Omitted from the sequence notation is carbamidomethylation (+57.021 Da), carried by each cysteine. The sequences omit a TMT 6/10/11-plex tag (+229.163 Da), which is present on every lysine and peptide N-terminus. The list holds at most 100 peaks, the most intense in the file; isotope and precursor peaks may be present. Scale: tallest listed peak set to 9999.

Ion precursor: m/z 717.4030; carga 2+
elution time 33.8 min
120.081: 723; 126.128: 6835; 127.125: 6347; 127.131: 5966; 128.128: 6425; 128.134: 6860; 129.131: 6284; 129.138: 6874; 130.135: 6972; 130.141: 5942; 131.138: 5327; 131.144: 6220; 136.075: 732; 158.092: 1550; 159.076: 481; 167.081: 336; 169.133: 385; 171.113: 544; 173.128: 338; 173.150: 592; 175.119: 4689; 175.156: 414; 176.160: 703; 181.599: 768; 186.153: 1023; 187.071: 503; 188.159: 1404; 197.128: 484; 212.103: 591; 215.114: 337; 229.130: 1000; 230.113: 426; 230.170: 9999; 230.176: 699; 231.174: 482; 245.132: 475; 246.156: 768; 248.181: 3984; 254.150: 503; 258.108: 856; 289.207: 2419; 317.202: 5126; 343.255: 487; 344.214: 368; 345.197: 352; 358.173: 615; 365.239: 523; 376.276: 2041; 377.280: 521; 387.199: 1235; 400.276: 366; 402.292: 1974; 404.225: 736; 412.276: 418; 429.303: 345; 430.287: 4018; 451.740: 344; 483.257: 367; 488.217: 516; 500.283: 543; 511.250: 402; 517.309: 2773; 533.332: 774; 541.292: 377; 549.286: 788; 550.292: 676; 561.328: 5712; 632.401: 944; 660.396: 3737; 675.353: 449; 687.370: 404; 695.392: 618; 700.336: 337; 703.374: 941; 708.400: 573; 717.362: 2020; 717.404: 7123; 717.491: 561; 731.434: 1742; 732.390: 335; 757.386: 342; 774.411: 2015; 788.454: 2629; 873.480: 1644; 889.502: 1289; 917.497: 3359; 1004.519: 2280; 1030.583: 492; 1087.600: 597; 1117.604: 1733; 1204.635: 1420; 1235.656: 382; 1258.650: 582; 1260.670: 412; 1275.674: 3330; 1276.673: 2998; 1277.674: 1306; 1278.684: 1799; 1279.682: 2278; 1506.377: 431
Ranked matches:
1. SIMVAGELGTAR [99%]
Mods: only the fixed ones
Formula: C58[13C]4H109N16[15N]O19S
Calculated monoisotopic mass: 1432.7911 Da
Precursor error: +0.2 ppm
Intensity explained: 78%
Bond coverage: 11 of 11
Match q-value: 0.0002
Neutral mass: 1432.791 Da
Residues whose order the peaks leave open: none
Annotation: 230.170 is intact tag, 717.404 is parent^2, 130.135 is tag reporter, 129.138 is tag reporter, 128.134 is tag reporter, 126.128 is tag reporter, 128.128 is tag reporter, 127.125 is tag reporter, 129.131 is tag reporter, 131.144 is tag reporter, 127.131 is tag reporter, 130.141 is tag reporter, 561.328 is b3, 131.138 is tag reporter, 317.202 is b1, 175.119 is y1, 430.287 is b2, 660.396 is b4, 917.497 is b7, 517.309 is y5, 788.454 is b6, 289.207 is a1, 1004.519 is y10, 774.411 is y8, 402.292 is a2, 731.434 is b5, 1117.604 is y11, 873.480 is y9, 158.092 is y1-17, 889.502 is a7, 387.199 is y4-17, 229.130 is y2-17, 632.401 is a4, 703.374 is y7, 258.108 is int. AGE, 533.332 is a3, 246.156 is y2, 404.225 is y4, 1087.600 is b9, 212.103 is int. GTA-18, 708.400 is parent-18^2, 171.113 is int. VA, 500.283 is y5-17, 187.071 is int. GE, 1030.583 is b8, 231.174 is intact tag isotope, 159.076 is int. GT, 245.132 is int. IM, 230.113 is int. GTA, 412.276 is b2-18, 757.386 is y8-17

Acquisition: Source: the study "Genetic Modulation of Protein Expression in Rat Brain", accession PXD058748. In terms of species, the sample is from Rattus norvegicus. Conditions of this sample: material: whole brain. Digestion enzyme: trypsin. Instrument: Orbitrap Fusion; fragmentation: HCD.